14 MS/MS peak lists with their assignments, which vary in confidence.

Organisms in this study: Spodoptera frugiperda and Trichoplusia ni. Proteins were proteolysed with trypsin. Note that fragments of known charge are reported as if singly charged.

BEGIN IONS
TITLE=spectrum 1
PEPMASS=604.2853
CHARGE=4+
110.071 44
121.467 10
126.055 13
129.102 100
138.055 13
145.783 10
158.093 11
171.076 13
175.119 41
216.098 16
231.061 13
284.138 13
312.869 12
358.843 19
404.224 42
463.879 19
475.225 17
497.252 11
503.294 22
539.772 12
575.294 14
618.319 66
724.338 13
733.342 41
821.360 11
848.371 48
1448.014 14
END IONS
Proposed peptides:
1. KKPQEHTNNATESTN(+0.98)DDVQTR [55%]
2. KKPQEHTN(+0.98)NATESTNDDVQTR [15%]
3. KKPQEHTNN(+0.98)ATESTNDDVQTR [15%]
Peak identities under the best match: imm. H = 110.071, b2++ = 129.102, y1-NH3 = 158.093, y1 = 175.119, internal TN = 216.098, internal N(+0.98)D = 231.061, y3 = 404.224, y4 = 503.294, y5 = 618.319, b13-H2O++ = 724.338, y6 = 733.342, y7 = 848.371

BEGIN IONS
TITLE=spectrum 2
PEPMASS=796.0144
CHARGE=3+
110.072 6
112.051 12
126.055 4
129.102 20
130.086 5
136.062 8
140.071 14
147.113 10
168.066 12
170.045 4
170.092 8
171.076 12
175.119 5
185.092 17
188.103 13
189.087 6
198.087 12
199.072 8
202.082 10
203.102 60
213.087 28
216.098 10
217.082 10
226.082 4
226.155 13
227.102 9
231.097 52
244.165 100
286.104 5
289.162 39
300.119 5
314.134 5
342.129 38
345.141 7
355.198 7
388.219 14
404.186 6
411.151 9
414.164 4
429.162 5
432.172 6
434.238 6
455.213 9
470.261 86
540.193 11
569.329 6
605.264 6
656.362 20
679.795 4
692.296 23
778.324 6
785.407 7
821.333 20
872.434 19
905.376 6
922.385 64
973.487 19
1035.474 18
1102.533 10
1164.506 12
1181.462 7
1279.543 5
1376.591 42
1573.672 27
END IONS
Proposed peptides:
1. TENSETDKM(+15.99)ETETSESVPEPK at M+2 [99%]
Peak identities: y1-H2O = 129.102, y1-NH3 = 130.086, y1 = 147.113, internal TS-H2O = 171.076, internal TS = 189.087, internal SE-H2O = 199.072, internal NS = 202.082, a2 = 203.102, b2-H2O = 213.087, internal SE = 217.082, y2-H2O = 226.155, internal PE = 227.102, b2 = 231.097, y2 = 244.165, b3 = 345.141, y3-H2O = 355.198, b4-H2O = 414.164, b4 = 432.172, y4 = 470.261, y5 = 569.329, y6 = 656.362, y7 = 785.407, y8 = 872.434, b8 = 905.376, y9 = 973.487, y10 = 1102.533, b10 = 1181.462

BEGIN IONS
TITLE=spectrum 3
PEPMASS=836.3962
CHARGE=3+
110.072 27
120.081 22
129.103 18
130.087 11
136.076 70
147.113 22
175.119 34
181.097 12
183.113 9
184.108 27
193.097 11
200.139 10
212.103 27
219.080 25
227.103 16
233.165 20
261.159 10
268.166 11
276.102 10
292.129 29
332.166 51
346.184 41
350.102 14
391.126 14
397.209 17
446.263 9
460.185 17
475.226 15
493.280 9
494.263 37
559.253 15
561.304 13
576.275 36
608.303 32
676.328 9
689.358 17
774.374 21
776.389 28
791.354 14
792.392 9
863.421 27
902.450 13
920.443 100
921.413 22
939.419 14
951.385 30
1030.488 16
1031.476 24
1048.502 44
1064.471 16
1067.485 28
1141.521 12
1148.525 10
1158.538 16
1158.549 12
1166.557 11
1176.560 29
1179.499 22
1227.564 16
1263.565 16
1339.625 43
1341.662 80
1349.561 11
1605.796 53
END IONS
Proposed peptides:
1. NPPALDPSM(+15.99)QVYQQGSSLTEGNR at M+2 [98%]
Peak identities: imm. Y = 136.076, y1 = 175.119, a2 = 184.108, b2 = 212.103, internal M(+15.99)Q = 276.102, b3-NH3 = 292.129, y3 = 346.184, internal PALD = 397.209, internal PSM(+15.99)Q = 460.185, y4 = 475.226, b5 = 493.280, internal PPALD = 494.263, y5-NH3 = 559.253, y5 = 576.275, b6 = 608.303, y6 = 689.358, b8-H2O = 774.374, y7 = 776.389, b8 = 792.392, y8 = 863.421, y9 = 920.443, b9-H2O = 921.413, b9 = 939.419, y10-H2O = 1030.488, y10-NH3 = 1031.476, y10 = 1048.502, b10 = 1067.485, y11-H2O = 1158.549, b11 = 1166.557, y11 = 1176.560, y12 = 1339.625

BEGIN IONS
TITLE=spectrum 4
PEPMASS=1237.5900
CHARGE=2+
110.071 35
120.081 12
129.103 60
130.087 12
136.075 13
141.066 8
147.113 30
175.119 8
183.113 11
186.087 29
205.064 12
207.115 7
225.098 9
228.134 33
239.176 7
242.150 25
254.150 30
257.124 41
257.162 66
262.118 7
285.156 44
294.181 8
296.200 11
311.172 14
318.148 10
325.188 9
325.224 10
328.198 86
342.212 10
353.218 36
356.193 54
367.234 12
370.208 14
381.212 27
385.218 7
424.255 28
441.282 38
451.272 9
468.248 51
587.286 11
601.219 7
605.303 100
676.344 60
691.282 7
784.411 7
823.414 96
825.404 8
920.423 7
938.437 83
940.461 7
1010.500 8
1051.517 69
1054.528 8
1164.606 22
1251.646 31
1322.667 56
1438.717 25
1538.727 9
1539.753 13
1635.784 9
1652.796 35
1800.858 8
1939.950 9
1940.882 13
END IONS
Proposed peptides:
1. GAGVALGM(+15.99)FN(+0.98)TDASIIDFAHSSFK at M+1 [80%]
2. GAGVALGM(+15.99)FNTDASIIDFAHSSFK at M+2 [10%]
Peak identities under the best match: imm. H = 110.071, imm. F = 120.081, y1-H2O = 129.103, y1-NH3 = 130.087, y1 = 147.113, b3 = 186.087, internal GM(+15.99) = 205.064, internal HS = 225.098, internal AGV = 228.134, internal ALG = 242.150, a4 = 257.162, b4 = 285.156, y2 = 294.181, internal LGM(+15.99) = 318.148, a5 = 328.198, b5 = 356.193, y3 = 381.212, b6-H2O = 451.272, y4 = 468.248, y5-H2O = 587.286, y5 = 605.303, y6 = 676.344, y7 = 823.414, y8-H2O = 920.423, y8 = 938.437, y9 = 1051.517, y10 = 1164.606, y11 = 1251.646, y12 = 1322.667, y14 = 1538.727, y15-H2O = 1635.784, y16 = 1800.858

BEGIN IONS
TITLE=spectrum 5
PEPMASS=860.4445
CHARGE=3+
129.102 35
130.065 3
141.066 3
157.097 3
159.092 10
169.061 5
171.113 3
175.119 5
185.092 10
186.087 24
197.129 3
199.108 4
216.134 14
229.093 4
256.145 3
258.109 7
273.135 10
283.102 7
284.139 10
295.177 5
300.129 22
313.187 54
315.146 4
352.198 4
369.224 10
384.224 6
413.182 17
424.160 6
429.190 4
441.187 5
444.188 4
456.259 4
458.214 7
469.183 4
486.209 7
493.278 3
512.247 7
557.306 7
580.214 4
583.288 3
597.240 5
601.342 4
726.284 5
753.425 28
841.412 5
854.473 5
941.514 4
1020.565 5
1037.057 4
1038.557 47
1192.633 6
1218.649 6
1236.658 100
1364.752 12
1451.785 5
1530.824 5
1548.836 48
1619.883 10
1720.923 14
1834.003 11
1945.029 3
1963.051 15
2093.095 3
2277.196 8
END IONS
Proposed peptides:
1. ANNWQEITAPSKPTPSTPVTSPPR at M+3 [99%]
Peak identities: internal PS-CO = 157.097, imm. W = 159.092, b2-NH3 = 169.061, internal PT-CO = 171.113, y1 = 175.119, internal PS = 185.092, b2 = 186.087, internal PV = 197.129, internal PT = 199.108, internal SK = 216.134, internal NN = 229.093, internal QE = 258.109, b3-NH3 = 283.102, internal PSK-H2O = 295.177, b3 = 300.129, internal PSK = 313.187, internal WQ = 315.146, y3-NH3 = 352.198, y3 = 369.224, internal APSK = 384.224, internal NWQ = 429.190, internal WQE = 444.188, y4 = 456.259, a4 = 458.214, b4-NH3 = 469.183, b4 = 486.209, y5 = 557.306, b5-NH3 = 597.240, b6-NH3 = 726.284, y7 = 753.425, y8 = 854.473, y9 = 941.514, y20-H2O++ = 1037.057, y10 = 1038.557, y12-H2O = 1218.649, y12 = 1236.658, y13 = 1364.752, y14 = 1451.785, y15-H2O = 1530.824, y15 = 1548.836, y16 = 1619.883, y17 = 1720.923, y18 = 1834.003, y19-H2O = 1945.029, y19 = 1963.051, y21 = 2277.196

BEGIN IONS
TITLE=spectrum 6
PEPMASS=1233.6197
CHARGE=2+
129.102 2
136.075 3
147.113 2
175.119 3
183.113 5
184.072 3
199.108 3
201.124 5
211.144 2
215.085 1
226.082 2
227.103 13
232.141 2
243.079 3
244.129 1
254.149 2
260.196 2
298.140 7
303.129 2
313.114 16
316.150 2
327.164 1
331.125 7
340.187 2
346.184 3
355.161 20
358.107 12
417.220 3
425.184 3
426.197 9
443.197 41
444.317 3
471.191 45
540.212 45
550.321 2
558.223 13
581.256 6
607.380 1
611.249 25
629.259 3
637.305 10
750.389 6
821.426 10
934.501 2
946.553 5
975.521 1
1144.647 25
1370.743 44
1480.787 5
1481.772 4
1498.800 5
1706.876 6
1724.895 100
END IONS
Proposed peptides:
1. C(+39.99)VDISAIPEQPEPLLALGYANGR [75%]
Peak identities: imm. Y = 136.075, y1 = 175.119, internal IS-H2O = 183.113, internal PE-CO = 199.108, internal IS = 201.124, internal IP = 211.144, a2 = 215.085, internal PE = 227.103, y2 = 232.141, b2 = 243.079, internal DIS-H2O = 298.140, internal DIS = 316.150, internal IPE = 340.187, y3 = 346.184, internal PEQ = 355.161, b3 = 358.107, y4 = 417.220, a4 = 443.197, b4 = 471.191, b5-H2O = 540.212, internal PEPLL = 550.321, b5 = 558.223, internal PEQPE = 581.256, b6-H2O = 611.249, b6 = 629.259, y6 = 637.305, y7 = 750.389, y8 = 821.426, y9 = 934.501, y11 = 1144.647, y13 = 1370.743, y14-H2O = 1480.787, y14-NH3 = 1481.772, y14 = 1498.800, y16-H2O = 1706.876, y16 = 1724.895

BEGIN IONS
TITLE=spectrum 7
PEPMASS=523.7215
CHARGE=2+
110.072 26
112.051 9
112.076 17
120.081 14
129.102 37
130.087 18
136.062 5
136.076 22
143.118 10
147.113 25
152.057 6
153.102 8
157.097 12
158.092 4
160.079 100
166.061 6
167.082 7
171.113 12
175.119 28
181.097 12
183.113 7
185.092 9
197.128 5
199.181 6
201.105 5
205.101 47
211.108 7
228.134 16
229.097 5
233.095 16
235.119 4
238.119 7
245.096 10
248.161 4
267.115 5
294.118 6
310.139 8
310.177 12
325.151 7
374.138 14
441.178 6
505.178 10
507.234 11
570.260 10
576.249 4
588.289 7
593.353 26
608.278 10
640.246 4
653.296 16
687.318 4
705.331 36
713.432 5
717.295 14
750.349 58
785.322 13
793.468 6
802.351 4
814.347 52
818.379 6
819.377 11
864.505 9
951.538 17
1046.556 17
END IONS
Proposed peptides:
1. MTPM(+15.99)EMYK [90%]
2. MTPMEM(+15.99)YK [10%]
Peak identities under the best match: y1-H2O = 129.102, y1-NH3 = 130.087, imm. Y = 136.076, y1 = 147.113, a2 = 205.101, b2 = 233.095, y2 = 310.177, internal PM(+15.99)E = 374.138, internal PM(+15.99)EM = 505.178, y4 = 570.260, y5-CH4SO = 653.296, y5 = 717.295, y6-CH4SO = 750.349, y6 = 814.347

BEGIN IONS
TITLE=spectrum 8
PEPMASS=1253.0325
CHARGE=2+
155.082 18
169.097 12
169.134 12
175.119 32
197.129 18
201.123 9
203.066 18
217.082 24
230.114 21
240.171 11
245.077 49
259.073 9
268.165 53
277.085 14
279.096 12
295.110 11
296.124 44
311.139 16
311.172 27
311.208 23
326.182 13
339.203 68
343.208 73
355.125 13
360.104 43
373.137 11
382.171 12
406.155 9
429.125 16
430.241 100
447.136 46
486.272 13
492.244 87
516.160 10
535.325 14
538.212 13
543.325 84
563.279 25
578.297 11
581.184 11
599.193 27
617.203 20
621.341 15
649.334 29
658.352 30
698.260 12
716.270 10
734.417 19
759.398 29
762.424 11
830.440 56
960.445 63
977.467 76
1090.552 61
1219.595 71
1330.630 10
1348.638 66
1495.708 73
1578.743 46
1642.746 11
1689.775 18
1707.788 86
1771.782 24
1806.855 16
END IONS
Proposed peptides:
1. DEDSSTVEM(+15.99)FEEIW(+31.99)TDISPAR [90%]
Peak identities: internal PA = 169.097, y1 = 175.119, internal TV = 201.123, internal DS = 203.066, a2 = 217.082, b2 = 245.077, internal EM(+15.99)-H2O = 259.073, internal EM(+15.99) = 277.085, internal M(+15.99)F = 295.110, y3-NH3 = 326.182, y3 = 343.208, b3 = 360.104, b4-H2O = 429.125, y4 = 430.241, b4 = 447.136, b5-H2O = 516.160, y5 = 543.325, b6-H2O = 617.203, y6 = 658.352, b7-H2O = 716.270, y7 = 759.398, y8-NH3 = 960.445, y8 = 977.467, y9 = 1090.552, y10 = 1219.595, y11-H2O = 1330.630, y11 = 1348.638, y12 = 1495.708, y13-CH4SO = 1578.743, y13 = 1642.746, y14-CH4SO = 1707.788, y14 = 1771.782, y15-CH4SO = 1806.855

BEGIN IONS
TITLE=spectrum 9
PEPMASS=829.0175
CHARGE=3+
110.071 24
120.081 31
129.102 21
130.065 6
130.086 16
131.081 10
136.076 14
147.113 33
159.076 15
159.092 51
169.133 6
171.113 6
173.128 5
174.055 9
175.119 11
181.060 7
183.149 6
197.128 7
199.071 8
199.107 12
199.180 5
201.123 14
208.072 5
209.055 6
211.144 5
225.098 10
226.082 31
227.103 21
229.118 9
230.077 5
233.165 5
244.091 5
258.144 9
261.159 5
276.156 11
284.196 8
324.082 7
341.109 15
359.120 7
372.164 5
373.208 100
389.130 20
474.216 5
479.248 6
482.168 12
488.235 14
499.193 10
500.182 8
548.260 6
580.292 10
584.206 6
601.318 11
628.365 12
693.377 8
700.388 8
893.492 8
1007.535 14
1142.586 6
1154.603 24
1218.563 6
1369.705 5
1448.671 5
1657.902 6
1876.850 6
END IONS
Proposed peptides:
1. ENDWGFSHFM(+15.99)AW(+31.99)NDVLDPEK [35%]
Peak identities: imm. H = 110.071, imm. F = 120.081, y1-H2O = 129.102, y1-NH3 = 130.086, y1 = 147.113, imm. W = 159.092, internal PE-CO = 199.107, internal LD-CO = 201.123, internal SH = 225.098, b2-H2O = 226.082, internal PE = 227.103, internal LD = 229.118, internal ND = 230.077, b2 = 244.091, y2-H2O = 258.144, y2 = 276.156, b3-H2O = 341.109, b3 = 359.120, internal FSH = 372.164, y3 = 373.208, y4 = 488.235, b5-H2O = 584.206, y5 = 601.318, y6 = 700.388, y10 = 1218.563, y12-CH4SO = 1448.671, y16-CH4SO = 1876.850

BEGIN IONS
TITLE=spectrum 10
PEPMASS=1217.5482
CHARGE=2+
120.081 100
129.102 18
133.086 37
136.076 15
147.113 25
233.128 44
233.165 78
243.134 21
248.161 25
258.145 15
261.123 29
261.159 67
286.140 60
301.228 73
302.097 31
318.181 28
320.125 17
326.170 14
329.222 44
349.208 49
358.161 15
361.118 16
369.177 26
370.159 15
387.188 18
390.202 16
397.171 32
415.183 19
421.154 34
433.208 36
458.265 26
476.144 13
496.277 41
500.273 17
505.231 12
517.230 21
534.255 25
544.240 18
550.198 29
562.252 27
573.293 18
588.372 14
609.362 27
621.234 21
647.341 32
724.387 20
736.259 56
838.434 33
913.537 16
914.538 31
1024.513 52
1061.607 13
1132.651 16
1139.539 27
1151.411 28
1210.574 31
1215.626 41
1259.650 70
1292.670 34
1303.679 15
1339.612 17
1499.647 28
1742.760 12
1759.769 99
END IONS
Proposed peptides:
1. FLEDGLPYC(+57.02)EADWNDLFTTK [99%]
Peak identities: imm. F = 120.081, y1-H2O = 129.102, imm. Y = 136.076, y1 = 147.113, internal PY-CO = 233.128, a2 = 233.165, internal LE = 243.134, y2 = 248.161, internal PY = 261.123, b2 = 261.159, internal DGL = 286.140, internal EDG = 302.097, y3 = 349.208, internal LED = 358.161, internal C(+57.02)EA = 361.118, b3 = 390.202, internal LEDG = 415.183, internal PYC(+57.02) = 421.154, internal C(+57.02)EAD = 476.144, y4 = 496.277, b4 = 505.231, a5 = 534.255, b5-H2O = 544.240, internal PYC(+57.02)E = 550.198, b5 = 562.252, y5 = 609.362, internal PYC(+57.02)EA = 621.234, y6 = 724.387, internal PYC(+57.02)EAD = 736.259, y7 = 838.434, y8 = 1024.513, y9 = 1139.539, y10 = 1210.574, y11 = 1339.612, y12 = 1499.647, y14 = 1759.769

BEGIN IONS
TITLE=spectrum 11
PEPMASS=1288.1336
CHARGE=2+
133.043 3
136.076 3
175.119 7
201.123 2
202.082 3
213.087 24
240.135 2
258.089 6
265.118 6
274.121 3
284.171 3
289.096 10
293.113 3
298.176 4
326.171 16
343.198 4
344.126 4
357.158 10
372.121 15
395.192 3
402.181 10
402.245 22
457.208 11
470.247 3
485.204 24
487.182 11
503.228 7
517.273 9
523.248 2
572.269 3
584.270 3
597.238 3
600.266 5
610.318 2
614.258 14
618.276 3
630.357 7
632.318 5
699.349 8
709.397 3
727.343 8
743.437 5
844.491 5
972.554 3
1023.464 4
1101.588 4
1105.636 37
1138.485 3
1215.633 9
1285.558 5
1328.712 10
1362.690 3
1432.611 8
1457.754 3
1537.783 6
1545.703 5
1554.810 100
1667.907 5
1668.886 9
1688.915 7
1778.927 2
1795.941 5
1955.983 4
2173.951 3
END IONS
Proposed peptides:
1. EYPDLC(+57.02)QLPELNEQTLLDNLR at M+2 [99%]
Peak identities: imm. C(cam) = 133.043, imm. Y = 136.076, y1 = 175.119, internal PD = 213.087, a2 = 265.118, internal LC(+57.02) = 274.121, internal C(+57.02)Q = 289.096, b2 = 293.113, internal PDL = 326.171, internal QTL = 343.198, internal LC(+57.02)Q = 402.181, y3 = 402.245, b4-H2O = 487.182, y4 = 517.273, b5-H2O = 600.266, internal PDLC(+57.02)Q = 614.258, b5 = 618.276, y5 = 630.357, internal PDLC(+57.02)QL = 727.343, y6 = 743.437, y7 = 844.491, y8 = 972.554, y9 = 1101.588, y10 = 1215.633, y11 = 1328.712, y12 = 1457.754, y13-NH3 = 1537.783, y13 = 1554.810, y14 = 1667.907, y15-NH3 = 1778.927, y15 = 1795.941, y16 = 1955.983

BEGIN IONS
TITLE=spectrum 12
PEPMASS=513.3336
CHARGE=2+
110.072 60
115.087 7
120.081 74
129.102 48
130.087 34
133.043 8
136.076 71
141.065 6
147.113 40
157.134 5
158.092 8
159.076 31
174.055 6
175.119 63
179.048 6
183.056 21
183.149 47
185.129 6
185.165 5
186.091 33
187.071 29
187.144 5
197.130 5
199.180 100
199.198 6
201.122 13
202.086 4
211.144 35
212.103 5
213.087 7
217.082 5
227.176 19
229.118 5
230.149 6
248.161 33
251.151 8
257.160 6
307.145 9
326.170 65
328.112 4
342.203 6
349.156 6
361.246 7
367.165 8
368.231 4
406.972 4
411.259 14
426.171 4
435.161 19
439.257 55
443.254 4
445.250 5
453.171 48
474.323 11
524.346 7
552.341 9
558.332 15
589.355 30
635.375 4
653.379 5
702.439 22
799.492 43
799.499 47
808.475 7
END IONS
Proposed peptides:
1. ILPLDLITK [99%]
Peak identities: y1-H2O = 129.102, y1-NH3 = 130.087, y1 = 147.113, a2 = 199.180, b2 = 227.176, y2-H2O = 230.149, y2 = 248.161, internal PLD = 326.170, internal LDL = 342.203, y3 = 361.246, internal LPLD = 439.257, y4 = 474.323, a5 = 524.346, b5 = 552.341, y5 = 589.355, y6 = 702.439, y7 = 799.492

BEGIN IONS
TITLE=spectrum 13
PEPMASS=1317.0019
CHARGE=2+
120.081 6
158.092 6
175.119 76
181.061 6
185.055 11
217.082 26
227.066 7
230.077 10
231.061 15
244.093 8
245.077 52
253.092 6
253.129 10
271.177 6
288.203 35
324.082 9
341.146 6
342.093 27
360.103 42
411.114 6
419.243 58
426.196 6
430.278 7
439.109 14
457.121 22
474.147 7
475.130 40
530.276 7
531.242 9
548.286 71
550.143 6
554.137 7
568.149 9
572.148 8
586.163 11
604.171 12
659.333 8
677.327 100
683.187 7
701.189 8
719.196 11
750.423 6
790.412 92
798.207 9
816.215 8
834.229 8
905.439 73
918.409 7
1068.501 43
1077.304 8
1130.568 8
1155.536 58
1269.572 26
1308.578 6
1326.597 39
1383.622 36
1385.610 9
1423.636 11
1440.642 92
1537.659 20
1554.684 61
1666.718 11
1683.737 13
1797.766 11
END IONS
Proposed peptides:
1. DEDDEDDNENGGGNSYDIEEMLR at M+2 [99%]
Peak identities: y1-NH3 = 158.092, y1 = 175.119, a2 = 217.082, b2-H2O = 227.066, internal DN = 230.077, internal DD = 231.061, internal NE = 244.093, b2 = 245.077, y2-NH3 = 271.177, y2 = 288.203, b3-H2O = 342.093, b3 = 360.103, y3 = 419.243, b4-H2O = 457.121, internal EDDN = 474.147, b4 = 475.130, y4-H2O = 530.276, y4 = 548.286, b5-H2O = 586.163, b5 = 604.171, y5 = 677.327, b6-H2O = 701.189, b6 = 719.196, y6 = 790.412, b7-H2O = 816.215, b7 = 834.229, y7 = 905.439, y8 = 1068.501, b9 = 1077.304, y9 = 1155.536, y10 = 1269.572, y11-H2O = 1308.578, y11 = 1326.597, y12 = 1383.622, y13 = 1440.642, y14-NH3 = 1537.659, y14 = 1554.684, y15 = 1683.737, y16 = 1797.766

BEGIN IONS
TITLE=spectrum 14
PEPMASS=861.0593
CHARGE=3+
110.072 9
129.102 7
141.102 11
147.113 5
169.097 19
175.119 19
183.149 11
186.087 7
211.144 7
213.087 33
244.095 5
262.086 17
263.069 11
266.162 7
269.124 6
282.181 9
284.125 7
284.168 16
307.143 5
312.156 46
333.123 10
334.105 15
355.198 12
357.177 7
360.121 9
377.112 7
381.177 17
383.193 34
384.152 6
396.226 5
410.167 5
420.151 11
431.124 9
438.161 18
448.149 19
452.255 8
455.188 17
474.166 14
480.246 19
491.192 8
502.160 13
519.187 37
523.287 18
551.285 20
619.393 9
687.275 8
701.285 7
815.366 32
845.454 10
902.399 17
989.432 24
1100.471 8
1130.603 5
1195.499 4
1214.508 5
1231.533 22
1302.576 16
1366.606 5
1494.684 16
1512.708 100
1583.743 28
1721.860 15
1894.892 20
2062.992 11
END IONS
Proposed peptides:
1. ADM(+15.99)NAPAPDVAPLANQSSPW(+31.99)SEHK [85%]
Peak identities: imm. H = 110.072, y1-H2O = 129.102, internal AP-CO = 141.102, y1 = 147.113, internal AP = 169.097, internal PL-CO = 183.149, internal NA = 186.087, internal PL = 211.144, internal PD = 213.087, internal M(+15.99)N = 262.086, internal DM(+15.99) = 263.069, y2-H2O = 266.162, internal APL = 282.181, internal APD = 284.125, y2 = 284.168, internal PDV = 312.156, internal M(+15.99)NA = 333.123, b3 = 334.105, internal DM(+15.99)N = 377.112, internal PAPD = 381.177, internal APDV = 383.193, b4-CH4SO = 384.152, internal PLAN = 396.226, a4 = 420.151, b4-NH3 = 431.124, b4 = 448.149, b5-CH4SO = 455.188, internal PAPDV = 480.246, a5 = 491.192, b5-NH3 = 502.160, b5 = 519.187, internal PAPDVA = 551.285, b7 = 687.275, y5-NH3 = 701.285, y6 = 815.366, y7 = 902.399, y8 = 989.432, y9-NH3 = 1100.471, y10-NH3 = 1214.508, y10 = 1231.533, y11 = 1302.576, y13-H2O = 1494.684, y13 = 1512.708, y14 = 1583.743, y17 = 1894.892, y19 = 2062.992